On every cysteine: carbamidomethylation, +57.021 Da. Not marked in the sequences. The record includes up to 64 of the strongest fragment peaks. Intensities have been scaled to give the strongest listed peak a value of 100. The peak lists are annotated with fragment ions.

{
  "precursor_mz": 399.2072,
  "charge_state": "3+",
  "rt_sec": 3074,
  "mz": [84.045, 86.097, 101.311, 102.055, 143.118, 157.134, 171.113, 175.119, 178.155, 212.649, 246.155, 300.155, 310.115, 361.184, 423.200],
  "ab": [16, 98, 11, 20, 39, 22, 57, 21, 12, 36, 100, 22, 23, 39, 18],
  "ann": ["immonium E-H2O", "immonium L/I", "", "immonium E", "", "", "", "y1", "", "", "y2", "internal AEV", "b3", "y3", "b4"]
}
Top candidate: GHDILAEVDAR - 99%
Modified residues: none; Molecular formula: C50H82N16O18; Theoretical neutral mass: 1194.5993 Da; Precursor error: +0.4 ppm; Bonds covered: 5 of 10; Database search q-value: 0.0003; Residues whose order the peaks leave open: G1-D3, L5-V8

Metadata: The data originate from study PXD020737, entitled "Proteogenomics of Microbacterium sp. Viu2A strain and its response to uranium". Species: Microbacterium sp. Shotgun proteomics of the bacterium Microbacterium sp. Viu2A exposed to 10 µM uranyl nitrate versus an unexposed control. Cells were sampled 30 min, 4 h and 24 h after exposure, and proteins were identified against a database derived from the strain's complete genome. Conditions of this sample: strain: Viu2A. Protein digestion was performed with trypsin. Which instrument? Q Exactive HF.